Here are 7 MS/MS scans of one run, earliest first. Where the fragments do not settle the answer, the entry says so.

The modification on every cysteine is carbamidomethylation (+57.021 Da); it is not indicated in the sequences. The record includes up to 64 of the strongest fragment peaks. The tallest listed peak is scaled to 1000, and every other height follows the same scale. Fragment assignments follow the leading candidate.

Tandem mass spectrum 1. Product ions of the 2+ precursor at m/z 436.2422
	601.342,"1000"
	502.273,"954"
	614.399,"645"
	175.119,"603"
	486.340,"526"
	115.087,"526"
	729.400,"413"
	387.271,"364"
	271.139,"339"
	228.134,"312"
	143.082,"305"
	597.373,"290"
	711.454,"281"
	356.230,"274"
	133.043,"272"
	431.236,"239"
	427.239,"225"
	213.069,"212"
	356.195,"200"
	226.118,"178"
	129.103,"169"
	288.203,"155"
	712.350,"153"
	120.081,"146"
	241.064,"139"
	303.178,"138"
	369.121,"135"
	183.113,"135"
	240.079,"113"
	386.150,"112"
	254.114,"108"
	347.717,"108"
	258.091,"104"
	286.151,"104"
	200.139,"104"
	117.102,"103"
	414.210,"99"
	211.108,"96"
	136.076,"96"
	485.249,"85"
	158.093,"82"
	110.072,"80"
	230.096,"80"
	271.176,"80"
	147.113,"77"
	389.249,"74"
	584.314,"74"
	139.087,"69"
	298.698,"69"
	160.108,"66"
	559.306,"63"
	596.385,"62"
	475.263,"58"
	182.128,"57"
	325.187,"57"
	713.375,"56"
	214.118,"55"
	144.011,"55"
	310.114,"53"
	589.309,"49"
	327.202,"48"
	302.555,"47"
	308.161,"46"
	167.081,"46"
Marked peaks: {"614.399": "y5", "175.119": "y1", "486.340": "y4", "387.271": "y3", "597.373": "y5-NH3", "711.454": "y6", "356.230": "y6^2", "133.043": "a1", "427.239": "precursor-H2O^2", "288.203": "y2", "369.121": "b3-NH3", "240.079": "b2-H2O", "386.150": "b3", "347.717": "y6-NH3^2", "258.091": "b2", "158.093": "y1-NH3", "230.096": "a2", "271.176": "y2-NH3", "325.187": "int(PQV)", "327.202": "int(QVV)"}
Peptide matches: {"CPQVVIR": "strong, 90%"}
Elemental formula: C37H66N12O10S
Explained intensity: 38%
Order not fixed by the main ion series: none

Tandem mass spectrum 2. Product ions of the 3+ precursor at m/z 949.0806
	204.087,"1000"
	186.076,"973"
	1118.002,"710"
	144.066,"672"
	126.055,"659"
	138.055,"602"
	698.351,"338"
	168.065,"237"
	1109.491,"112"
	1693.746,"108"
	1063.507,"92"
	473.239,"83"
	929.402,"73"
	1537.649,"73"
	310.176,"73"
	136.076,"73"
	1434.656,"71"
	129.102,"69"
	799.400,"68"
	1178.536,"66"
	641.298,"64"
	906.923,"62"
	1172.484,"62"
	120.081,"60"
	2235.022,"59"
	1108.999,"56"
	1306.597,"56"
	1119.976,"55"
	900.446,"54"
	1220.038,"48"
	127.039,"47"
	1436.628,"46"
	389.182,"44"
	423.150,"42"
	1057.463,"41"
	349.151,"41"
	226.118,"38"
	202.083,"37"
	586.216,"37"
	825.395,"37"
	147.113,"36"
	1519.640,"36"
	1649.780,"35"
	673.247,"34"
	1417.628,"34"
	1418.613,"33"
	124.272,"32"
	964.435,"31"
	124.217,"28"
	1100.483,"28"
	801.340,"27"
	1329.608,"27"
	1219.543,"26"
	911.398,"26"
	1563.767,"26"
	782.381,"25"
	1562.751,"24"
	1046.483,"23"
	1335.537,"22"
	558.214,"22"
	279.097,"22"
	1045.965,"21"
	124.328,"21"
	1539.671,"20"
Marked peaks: -
Peptide matches: no confident match

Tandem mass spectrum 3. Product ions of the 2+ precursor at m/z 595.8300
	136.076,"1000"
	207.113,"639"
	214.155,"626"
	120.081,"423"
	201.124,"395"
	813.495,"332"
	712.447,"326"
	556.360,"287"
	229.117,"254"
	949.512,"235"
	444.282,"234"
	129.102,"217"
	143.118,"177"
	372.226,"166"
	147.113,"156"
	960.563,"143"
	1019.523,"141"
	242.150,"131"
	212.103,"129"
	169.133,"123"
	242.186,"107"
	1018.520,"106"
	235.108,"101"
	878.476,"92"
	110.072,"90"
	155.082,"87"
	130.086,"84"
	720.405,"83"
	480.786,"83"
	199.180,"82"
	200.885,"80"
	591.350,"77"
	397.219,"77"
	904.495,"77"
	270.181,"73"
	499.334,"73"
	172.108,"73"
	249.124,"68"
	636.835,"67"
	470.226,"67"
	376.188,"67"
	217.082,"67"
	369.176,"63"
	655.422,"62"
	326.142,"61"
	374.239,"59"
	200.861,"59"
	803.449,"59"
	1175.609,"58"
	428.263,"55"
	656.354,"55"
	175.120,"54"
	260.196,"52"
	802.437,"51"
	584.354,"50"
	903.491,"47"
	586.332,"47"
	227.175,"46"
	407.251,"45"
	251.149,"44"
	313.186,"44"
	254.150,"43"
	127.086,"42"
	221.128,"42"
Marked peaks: -
Peptide matches: not identified

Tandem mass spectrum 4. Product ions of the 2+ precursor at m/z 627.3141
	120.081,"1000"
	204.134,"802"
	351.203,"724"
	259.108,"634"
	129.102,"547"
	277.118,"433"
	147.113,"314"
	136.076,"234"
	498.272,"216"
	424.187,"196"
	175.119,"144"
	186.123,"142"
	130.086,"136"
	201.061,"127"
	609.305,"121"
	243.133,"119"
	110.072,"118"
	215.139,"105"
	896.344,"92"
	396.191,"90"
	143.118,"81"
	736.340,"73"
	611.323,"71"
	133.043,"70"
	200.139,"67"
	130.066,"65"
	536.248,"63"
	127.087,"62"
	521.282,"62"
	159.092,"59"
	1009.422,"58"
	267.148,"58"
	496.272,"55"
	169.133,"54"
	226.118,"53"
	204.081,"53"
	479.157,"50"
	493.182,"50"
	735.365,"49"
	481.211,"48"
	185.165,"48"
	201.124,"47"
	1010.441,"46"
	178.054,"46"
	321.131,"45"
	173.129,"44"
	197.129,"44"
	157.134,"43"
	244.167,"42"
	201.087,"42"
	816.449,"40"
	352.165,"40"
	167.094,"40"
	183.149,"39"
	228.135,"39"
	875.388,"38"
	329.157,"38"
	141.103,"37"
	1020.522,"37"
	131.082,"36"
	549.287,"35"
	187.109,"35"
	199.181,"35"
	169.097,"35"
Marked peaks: -
Peptide matches: unidentified

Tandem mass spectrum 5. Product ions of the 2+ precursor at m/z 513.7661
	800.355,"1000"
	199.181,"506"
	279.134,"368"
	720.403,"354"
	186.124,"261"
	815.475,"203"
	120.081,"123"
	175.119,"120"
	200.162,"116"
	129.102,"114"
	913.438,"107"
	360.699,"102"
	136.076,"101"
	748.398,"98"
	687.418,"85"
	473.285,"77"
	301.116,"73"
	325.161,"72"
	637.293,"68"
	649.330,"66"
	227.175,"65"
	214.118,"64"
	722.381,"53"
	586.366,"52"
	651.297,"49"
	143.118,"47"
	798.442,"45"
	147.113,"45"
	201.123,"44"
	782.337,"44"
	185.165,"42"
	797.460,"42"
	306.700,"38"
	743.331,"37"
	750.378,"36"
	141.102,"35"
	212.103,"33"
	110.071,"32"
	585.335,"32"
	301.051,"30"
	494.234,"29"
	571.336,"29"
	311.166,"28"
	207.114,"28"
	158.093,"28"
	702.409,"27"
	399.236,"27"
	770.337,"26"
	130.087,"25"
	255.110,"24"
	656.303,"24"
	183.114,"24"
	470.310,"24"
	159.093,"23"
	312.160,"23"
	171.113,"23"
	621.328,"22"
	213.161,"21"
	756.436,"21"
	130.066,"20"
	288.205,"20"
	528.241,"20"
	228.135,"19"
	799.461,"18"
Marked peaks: {"800.355": "y7", "199.181": "a2", "129.102": "y1-H2O", "913.438": "y8", "136.076": "imm(Y)", "637.293": "b5", "227.175": "b2", "147.113": "y1", "782.337": "y7-H2O", "130.087": "y1-NH3"}
Peptide matches: {"LLYSCSGVK": "very weak, 30%"}

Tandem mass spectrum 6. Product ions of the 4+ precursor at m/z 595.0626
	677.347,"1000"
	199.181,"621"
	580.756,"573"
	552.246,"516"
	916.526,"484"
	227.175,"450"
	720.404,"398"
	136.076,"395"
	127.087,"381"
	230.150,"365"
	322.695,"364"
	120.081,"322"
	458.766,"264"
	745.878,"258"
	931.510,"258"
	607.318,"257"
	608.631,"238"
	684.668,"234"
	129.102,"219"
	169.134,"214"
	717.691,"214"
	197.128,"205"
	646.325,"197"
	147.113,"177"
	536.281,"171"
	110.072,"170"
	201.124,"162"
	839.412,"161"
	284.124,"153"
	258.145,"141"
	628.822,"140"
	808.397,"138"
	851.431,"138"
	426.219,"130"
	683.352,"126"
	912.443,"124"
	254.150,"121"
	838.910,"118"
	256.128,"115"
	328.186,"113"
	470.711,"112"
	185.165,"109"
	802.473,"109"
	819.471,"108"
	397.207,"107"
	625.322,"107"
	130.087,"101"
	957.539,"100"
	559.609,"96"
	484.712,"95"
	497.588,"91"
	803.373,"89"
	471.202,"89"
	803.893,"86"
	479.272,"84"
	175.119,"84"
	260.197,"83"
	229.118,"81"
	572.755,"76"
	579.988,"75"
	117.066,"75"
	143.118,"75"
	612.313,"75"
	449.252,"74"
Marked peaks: -
Peptide matches: unknown

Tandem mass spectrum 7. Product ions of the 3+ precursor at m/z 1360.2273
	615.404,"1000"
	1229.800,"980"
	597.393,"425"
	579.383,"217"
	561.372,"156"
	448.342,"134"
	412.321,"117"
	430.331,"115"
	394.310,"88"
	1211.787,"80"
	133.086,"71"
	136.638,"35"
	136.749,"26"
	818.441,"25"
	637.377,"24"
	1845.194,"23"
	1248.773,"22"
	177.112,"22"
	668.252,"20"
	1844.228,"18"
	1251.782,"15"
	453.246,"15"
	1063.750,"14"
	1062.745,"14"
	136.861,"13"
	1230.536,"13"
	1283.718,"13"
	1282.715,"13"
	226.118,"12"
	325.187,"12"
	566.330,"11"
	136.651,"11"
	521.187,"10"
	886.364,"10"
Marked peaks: -
Peptide matches: not identified

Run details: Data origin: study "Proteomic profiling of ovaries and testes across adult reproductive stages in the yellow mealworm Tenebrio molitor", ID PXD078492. The material is from Tenebrio molitor. Conditions of this sample: material: ovary; time: 1 days post-eclosion. enzyme=trypsin. MS/MS on Q Exactive HF, fragmentation by HCD.